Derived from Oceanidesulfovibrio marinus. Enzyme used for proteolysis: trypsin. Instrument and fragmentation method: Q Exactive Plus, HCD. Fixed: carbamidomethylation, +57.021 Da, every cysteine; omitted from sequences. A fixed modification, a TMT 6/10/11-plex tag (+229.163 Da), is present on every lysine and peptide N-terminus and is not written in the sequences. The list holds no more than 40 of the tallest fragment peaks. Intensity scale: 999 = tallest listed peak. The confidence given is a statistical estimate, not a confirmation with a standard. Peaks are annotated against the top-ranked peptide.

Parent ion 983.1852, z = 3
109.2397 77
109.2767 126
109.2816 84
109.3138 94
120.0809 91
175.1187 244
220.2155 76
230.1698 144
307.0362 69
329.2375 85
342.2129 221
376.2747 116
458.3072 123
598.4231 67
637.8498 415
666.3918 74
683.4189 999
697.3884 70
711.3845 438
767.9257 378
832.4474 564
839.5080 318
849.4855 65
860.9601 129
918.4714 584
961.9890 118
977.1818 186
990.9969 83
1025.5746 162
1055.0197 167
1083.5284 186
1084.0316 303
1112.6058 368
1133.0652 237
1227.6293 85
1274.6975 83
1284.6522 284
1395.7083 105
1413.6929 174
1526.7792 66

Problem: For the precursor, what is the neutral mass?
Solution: Neutral mass = 3 × (m/z − 1.00728) = 2946.534 Da.

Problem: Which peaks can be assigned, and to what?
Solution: 175.1187 -> y1 +R, 458.3072 -> y4 +GLL, 683.4189 -> y6 +PQ, 342.2129 -> y6^2, 839.5080 -> y8 +GV, 1025.5746 -> y10 +GE, 1112.6058 -> y11 +S, 1227.6293 -> y12 +D, 1284.6522 -> y13 +G, 1413.6929 -> y14 +E, 1526.7792 -> y15 +L, 329.2375 -> b1 +V, 598.4231 -> b3 +LR, 1274.6975 -> b9, 637.8498 -> b9^2, 711.3845 -> b10^2 +F, 767.9257 -> b11^2 +L, 832.4474 -> b12^2 +E, 860.9601 -> b13^2 +G, 918.4714 -> b14^2 +D, 961.9890 -> b15^2 +S, 1055.0197 -> b17^2 +GE, 1083.5284 -> b18^2 +G, 1133.0652 -> b19^2 +V, 666.3918 -> y6-NH3, 977.1818 -> prec-H2O^3, 120.0809 -> imm F, 230.1698 -> whole tag, 1084.0316 -> b18^2 iso1

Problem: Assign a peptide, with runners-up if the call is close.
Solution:
1. VLRPGETYEFLEGDSGEGVPQGLLR: 99%

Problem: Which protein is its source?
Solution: Flavodoxin family protein (DQK91_18370, A0A6P1ZCN4), residues 97 to 121.

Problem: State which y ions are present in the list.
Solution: y1, y4, y6, y8, y10, y11, y12, y13, y14 and y15.

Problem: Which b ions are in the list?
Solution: b1, b3, b9, b10, b11, b12, b13, b14, b15, b17, b18 and b19.